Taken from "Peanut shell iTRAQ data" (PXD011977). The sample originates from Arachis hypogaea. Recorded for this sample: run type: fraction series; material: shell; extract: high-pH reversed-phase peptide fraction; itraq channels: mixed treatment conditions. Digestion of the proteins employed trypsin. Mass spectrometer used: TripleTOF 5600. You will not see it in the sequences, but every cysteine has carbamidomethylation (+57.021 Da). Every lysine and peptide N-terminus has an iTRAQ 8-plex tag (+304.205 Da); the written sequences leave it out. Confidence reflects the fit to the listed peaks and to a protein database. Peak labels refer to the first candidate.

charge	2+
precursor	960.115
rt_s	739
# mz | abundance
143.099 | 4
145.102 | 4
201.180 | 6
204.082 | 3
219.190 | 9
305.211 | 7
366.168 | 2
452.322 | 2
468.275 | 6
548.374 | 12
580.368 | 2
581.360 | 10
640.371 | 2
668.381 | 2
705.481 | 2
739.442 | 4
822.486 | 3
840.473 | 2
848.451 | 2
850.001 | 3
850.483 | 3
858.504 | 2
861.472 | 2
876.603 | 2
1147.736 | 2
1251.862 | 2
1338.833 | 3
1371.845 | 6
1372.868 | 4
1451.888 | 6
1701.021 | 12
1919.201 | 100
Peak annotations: y2 +PK (548.374); y7 (1338.833); b1 +Y (468.275); b2 +L (581.360); b3 +S (668.381); b4 +A (739.442); b5 +T (840.473); b7 +VK (1371.845); b8-NH3 (1451.888); precursor (1919.201); intact tag (305.211)
Top hit: YLSATVKPK - high, 99%
Modifications: only the fixed ones
Formula: C68[13C]21H151N20[15N]3O22
Cleavages seen: 6 of 8
Precursor neutral mass: 1918.215 Da